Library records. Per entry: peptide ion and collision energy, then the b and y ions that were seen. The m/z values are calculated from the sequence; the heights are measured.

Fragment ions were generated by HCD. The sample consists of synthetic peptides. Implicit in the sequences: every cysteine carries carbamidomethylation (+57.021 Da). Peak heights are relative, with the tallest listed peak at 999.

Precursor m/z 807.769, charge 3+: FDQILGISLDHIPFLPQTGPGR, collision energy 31
175.119:10 (y1)
263.103:110 (b2)
329.193:10 (y3)
356.690:80 (y7++)
386.215:30 (y4)
391.161:370 (b3)
487.262:40 (y5)
504.245:110 (b4)
535.293:30 (y10++)
615.321:20 (y6)
617.329:30 (b5)
660.365:10 (y12++)
674.351:10 (b6)
712.374:340 (y7)
817.936:40 (y15++)
825.458:40 (y8)
874.467:20 (b8)
902.989:200 (y17++)
903.993:60 (b16++)
959.531:230 (y18++)
972.526:30 (y9)
1016.073:80 (y19++)
1069.579:999 (y10)
1080.102:20 (y20++)
1137.616:30 (y21++)
1182.663:80 (y11)
1239.637:20 (b11)
1319.722:30 (y12)
1352.721:20 (b12)
1434.749:20 (y13)

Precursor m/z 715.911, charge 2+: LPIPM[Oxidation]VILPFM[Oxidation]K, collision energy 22
147.113:40 (y1)
211.144:200 (b2)
294.148:40 (y2)
324.228:300 (b3)
538.269:280 (y4)
554.301:999 (y9++)
610.843:190 (y10++)
651.353:70 (y5)
659.369:170 (y11++)
667.385:40 (b6)
764.438:30 (y6)
780.469:80 (b7)
863.506:30 (y7)
893.553:220 (b8)
1010.541:10 (y8)
1107.594:490 (y9)
1137.674:40 (b10)
1220.678:40 (y10)
1284.709:40 (b11)

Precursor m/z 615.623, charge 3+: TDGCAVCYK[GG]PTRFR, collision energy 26
217.082:170 (b2)
274.103:40 (b3)
338.698:20 (y5++)
434.134:30 (b4)
459.767:20 (y6++)
505.171:20 (b5)
541.299:60 (y7++)
621.314:290 (y8++)
670.848:360 (y9++)
706.367:509 (y10++)
786.382:200 (y11++)
814.893:999 (y12++)
872.406:240 (y13++)

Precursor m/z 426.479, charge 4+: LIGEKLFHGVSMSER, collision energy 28
175.119:280 (y1)
196.100:50 (y3++)
227.175:240 (b2)
304.162:150 (y2)
327.713:30 (b6++)
391.194:999 (y3)
413.239:80 (b4)
430.892:70 (y11+++)
451.711:170 (y8++)
469.777:30 (b8++)
492.914:709 (y13+++)
498.287:160 (b9++)
510.266:30 (b14+++)
522.234:190 (y4)
530.608:440 (y14+++)
547.821:80 (b10++)
581.787:130 (y10++)
591.338:290 (b11++)
609.266:549 (y5)
645.835:210 (y11++)
708.334:60 (y6)
710.356:50 (y12++)
738.867:250 (y13++)
765.356:280 (y7)
902.415:40 (y8)

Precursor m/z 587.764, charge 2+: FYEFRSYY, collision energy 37
182.081:140 (y1)
311.139:70 (b2)
345.145:30 (y2)
440.182:30 (b3)
588.278:100 (y4)
735.346:599 (y5)
743.351:40 (b5)
830.383:40 (b6)
864.389:999 (y6)
993.446:20 (b7)
1027.452:420 (y7)

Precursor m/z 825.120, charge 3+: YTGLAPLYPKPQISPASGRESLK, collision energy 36
147.113:70 (y1)
260.197:40 (y2)
265.118:290 (b2)
322.140:290 (b3)
435.224:80 (b4)
472.762:50 (y9++)
506.261:70 (b5)
685.375:500 (y13++)
689.394:40 (y6)
749.423:120 (y14++)
776.426:60 (y7)
797.949:410 (y15++)
879.481:230 (y16++)
944.516:490 (y9)
984.549:340 (y18++)
1020.068:130 (y19++)
1031.548:400 (y10)
1144.632:190 (y11)
1272.691:90 (y12)
1369.743:999 (y13)
1497.838:60 (y14)
1594.891:380 (y15)

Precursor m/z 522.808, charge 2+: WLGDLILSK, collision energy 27
147.113:30 (y1)
234.145:110 (y2)
300.171:190 (b2)
347.229:130 (y3)
460.313:80 (y4)
573.397:90 (y5)
688.424:60 (y6)
745.445:999 (y7)
858.529:280 (y8)

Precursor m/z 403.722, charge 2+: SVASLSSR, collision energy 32
175.119:80 (y1)
187.108:290 (b2)
258.145:30 (b3)
262.151:20 (y2)
349.183:100 (y3)
462.267:100 (y4)
549.299:280 (y5)
620.336:999 (y6)

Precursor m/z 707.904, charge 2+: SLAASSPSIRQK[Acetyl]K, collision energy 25
147.113:130 (y1)
201.123:120 (b2)
272.160:410 (b3)
317.218:70 (y2)
343.198:110 (b4)
430.230:80 (b5)
517.262:90 (b6)
536.809:110 (y9++)
572.328:460 (y10++)
607.846:749 (y11++)
634.852:120 (b12++)
898.547:999 (y7)
985.579:290 (y8)
1072.611:539 (y9)
1143.648:240 (y10)
1214.685:140 (y11)

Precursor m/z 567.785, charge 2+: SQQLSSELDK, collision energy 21
147.113:30 (y1)
216.098:799 (b2)
262.140:60 (y2)
344.156:300 (b3)
375.224:40 (y3)
457.241:210 (b4)
460.240:120 (y8++)
504.266:30 (y4)
524.269:50 (y9++)
544.273:50 (b5)
591.298:140 (y5)
678.330:519 (y6)
760.347:10 (b7)
791.415:450 (y7)
873.431:20 (b8)
919.473:999 (y8)
988.458:30 (b9)